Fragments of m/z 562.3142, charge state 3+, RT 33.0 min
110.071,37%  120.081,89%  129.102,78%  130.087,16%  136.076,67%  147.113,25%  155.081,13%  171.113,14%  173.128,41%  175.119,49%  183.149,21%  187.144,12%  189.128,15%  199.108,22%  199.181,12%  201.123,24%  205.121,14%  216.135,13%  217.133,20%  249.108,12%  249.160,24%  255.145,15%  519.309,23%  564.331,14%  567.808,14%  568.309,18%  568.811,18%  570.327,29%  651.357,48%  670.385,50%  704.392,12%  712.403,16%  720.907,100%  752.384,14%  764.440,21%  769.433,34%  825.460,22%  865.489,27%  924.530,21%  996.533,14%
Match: FPTSLHSRQLVFPR
Match probability: 0.90
Lower-ranked matches: -
Explained intensity: 46%; Cleavages seen: 5 of 13; Stretches of unproven order: S4-L5, H6-P13
Fragment assignments: 110.071 imm. H | 120.081 imm. F | 171.113 internal-PT-CO | 173.128 internal-SL-CO | 175.119 y_1 | 199.108 internal-PT | 201.123 internal-SL | 217.133 a_2 | 255.145 y_2-NH3 | 570.327 y_9(2+) | 670.385 y_11(2+) | 720.907 y_12(2+) | 769.433 y_13(2+)

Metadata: Sample conditions: run type: standard. The peptide ions were fragmented by HCD. Source: synthetic peptides.